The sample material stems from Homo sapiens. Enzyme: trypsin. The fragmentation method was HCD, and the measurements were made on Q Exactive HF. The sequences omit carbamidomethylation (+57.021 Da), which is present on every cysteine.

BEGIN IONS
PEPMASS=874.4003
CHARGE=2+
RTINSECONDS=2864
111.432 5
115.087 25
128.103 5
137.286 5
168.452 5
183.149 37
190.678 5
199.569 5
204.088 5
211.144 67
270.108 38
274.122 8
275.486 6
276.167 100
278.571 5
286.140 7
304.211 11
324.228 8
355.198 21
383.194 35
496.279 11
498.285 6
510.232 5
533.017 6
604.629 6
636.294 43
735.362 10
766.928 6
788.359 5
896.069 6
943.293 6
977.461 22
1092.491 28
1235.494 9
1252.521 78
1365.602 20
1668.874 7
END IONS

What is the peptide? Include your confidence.
GDPLICDNQVSTGDTR 0.99

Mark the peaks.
{"276.167": "y2", "1252.521": "y11", "211.144": "internal PL", "636.294": "y6", "270.108": "b3", "183.149": "internal PL-CO", "383.194": "b4", "1092.491": "y10", "977.461": "y9", "355.198": "a4", "1365.602": "y12", "496.279": "b5", "735.362": "y7", "1235.494": "y11-NH3", "274.122": "internal IC", "324.228": "internal PLI"}

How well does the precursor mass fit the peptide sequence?
The computed m/z is 874.3994; the error is therefore +1.0 ppm.

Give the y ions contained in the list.
y2, y6, y7, y9, y10, y11 and y12.

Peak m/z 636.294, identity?
m/z 636.294 is labelled y6, which refers to the last 6 residues (STGDTR), charge 1+.

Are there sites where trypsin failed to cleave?
Zero.